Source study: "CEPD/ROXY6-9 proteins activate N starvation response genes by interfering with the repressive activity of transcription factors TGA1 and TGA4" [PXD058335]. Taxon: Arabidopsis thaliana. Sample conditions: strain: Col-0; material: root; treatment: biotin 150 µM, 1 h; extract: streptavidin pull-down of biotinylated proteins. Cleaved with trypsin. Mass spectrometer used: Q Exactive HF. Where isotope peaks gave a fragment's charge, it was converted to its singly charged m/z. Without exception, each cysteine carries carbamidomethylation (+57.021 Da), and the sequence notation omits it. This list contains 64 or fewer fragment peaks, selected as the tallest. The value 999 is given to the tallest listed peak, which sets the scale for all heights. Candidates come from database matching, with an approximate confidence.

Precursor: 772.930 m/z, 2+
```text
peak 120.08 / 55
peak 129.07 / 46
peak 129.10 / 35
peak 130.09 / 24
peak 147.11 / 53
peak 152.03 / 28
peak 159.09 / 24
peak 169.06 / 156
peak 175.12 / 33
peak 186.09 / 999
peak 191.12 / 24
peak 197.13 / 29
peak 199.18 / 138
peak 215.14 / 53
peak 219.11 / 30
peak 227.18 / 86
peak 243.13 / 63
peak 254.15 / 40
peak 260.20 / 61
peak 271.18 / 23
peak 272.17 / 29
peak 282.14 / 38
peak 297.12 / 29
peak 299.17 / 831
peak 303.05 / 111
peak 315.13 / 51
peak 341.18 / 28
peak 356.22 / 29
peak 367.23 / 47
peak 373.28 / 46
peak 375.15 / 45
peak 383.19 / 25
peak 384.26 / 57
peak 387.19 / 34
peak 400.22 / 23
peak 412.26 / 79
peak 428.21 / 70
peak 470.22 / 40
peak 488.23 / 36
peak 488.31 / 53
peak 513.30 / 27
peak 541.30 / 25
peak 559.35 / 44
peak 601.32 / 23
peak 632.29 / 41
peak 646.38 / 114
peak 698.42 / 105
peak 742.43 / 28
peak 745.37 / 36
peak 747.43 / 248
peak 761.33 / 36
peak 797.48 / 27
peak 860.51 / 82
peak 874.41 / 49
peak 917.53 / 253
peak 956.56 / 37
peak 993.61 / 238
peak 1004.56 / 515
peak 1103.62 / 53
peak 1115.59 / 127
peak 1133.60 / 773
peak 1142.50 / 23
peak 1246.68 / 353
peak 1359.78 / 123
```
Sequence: GQLIESGITSADILK [secure]
PTMs: none; Elemental formula: C67H117N17O24; Share of listed intensity explained: 79%; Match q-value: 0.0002; Precursor neutral mass: 1543.845 Da; Order not shown by the fragments: G1-Q2
Annotation:
```text
peak 120.08 / 55 (none)
peak 129.07 / 46 (none)
peak 129.10 / 35 (y(1)-H2O)
peak 130.09 / 24 (y(1)-NH3)
peak 147.11 / 53 (y(1))
peak 152.03 / 28 (none)
peak 159.09 / 24 (none)
peak 169.06 / 156 (b(2)-NH3)
peak 175.12 / 33 (none)
peak 186.09 / 999 (b(2))
peak 191.12 / 24 (none)
peak 197.13 / 29 (int IT-H2O)
peak 199.18 / 138 (int LI-CO)
peak 215.14 / 53 (int IT)
peak 219.11 / 30 (none)
peak 227.18 / 86 (int LI)
peak 243.13 / 63 (int IE)
peak 254.15 / 40 (none)
peak 260.20 / 61 (y(2))
peak 271.18 / 23 (a(3))
peak 272.17 / 29 (none)
peak 282.14 / 38 (b(3)-NH3)
peak 297.12 / 29 (none)
peak 299.17 / 831 (b(3))
peak 303.05 / 111 (none)
peak 315.13 / 51 (none)
peak 341.18 / 28 (none)
peak 356.22 / 29 (int LIE)
peak 367.23 / 47 (none)
peak 373.28 / 46 (y(3))
peak 375.15 / 45 (int TSAD)
peak 383.19 / 25 (none)
peak 384.26 / 57 (a(4))
peak 387.19 / 34 (int IESG)
peak 400.22 / 23 (none)
peak 412.26 / 79 (b(4))
peak 428.21 / 70 (none)
peak 470.22 / 40 (none)
peak 488.23 / 36 (none)
peak 488.31 / 53 (y(4))
peak 513.30 / 27 (a(5))
peak 541.30 / 25 (b(5))
peak 559.35 / 44 (y(5))
peak 601.32 / 23 (none)
peak 632.29 / 41 (none)
peak 646.38 / 114 (y(6))
peak 698.42 / 105 (none)
peak 742.43 / 28 (none)
peak 745.37 / 36 (none)
peak 747.43 / 248 (y(7))
peak 761.33 / 36 (none)
peak 797.48 / 27 (none)
peak 860.51 / 82 (y(8))
peak 874.41 / 49 (none)
peak 917.53 / 253 (y(9))
peak 956.56 / 37 (none)
peak 993.61 / 238 (none)
peak 1004.56 / 515 (y(10))
peak 1103.62 / 53 (none)
peak 1115.59 / 127 (y(11)-H2O)
peak 1133.60 / 773 (y(11))
peak 1142.50 / 23 (none)
peak 1246.68 / 353 (y(12))
peak 1359.78 / 123 (y(13))
```